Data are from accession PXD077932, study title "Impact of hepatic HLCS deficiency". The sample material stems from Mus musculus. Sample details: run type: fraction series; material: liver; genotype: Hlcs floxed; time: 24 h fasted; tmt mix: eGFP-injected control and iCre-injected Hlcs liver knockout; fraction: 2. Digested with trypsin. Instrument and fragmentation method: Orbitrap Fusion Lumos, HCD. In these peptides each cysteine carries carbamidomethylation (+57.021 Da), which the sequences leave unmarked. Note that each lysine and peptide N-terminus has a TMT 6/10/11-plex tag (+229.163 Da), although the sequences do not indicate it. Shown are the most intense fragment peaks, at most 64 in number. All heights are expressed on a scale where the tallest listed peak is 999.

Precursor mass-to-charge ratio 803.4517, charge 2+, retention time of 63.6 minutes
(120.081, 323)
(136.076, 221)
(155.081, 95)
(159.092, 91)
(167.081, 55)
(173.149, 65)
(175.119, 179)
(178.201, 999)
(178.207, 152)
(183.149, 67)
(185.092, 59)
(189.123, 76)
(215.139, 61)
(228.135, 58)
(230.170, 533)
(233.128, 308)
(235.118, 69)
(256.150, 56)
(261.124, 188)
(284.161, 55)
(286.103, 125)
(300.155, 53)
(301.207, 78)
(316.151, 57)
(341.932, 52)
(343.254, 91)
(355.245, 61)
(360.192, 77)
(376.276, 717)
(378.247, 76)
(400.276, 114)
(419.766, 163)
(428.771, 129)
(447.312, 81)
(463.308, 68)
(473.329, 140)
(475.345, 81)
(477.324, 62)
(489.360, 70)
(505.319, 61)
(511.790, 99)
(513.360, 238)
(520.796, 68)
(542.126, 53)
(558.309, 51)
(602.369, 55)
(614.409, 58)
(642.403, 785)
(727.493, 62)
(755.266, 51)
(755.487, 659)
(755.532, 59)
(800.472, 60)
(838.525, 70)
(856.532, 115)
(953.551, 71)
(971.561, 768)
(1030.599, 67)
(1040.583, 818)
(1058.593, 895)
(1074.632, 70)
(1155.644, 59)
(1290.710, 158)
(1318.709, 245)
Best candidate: IGIELTDSPYVVA - 99%
Modifications: only the fixed ones
Elemental formula: C71[13C]4H121N14[15N]O23
Monoisotopic mass: 1604.8864 Da
Precursor error: +1.5 ppm
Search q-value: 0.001
From protein: Phosphoenolpyruvate carboxykinase, cytosolic [GTP] (Pck1, Q9Z2V4)
Residues: 156-168
Measured neutral mass: 1604.889 Da
Termini: one end was not made by the enzyme
Stretches of unproven order: V12-A13
Annotation:
189.12  y2
343.25  b1
400.28  b2
513.36  b3
642.40  b4
755.49  b5
856.53  b6
971.56  b7
1058.59  b8
1155.64  b9
1318.71  b10
838.53  b6-H2O
953.55  b7-H2O
1040.58  b8-H2O
614.41  a4
727.49  a5
1030.60  a8
1290.71  a10
167.08  int. SP-H2O
185.09  int. SP
215.14  int. LT
233.13  int. PY-CO
261.12  int. PY
300.16  int. GIE
360.19  int. PYV
136.08  imm. Y
230.17  intact tag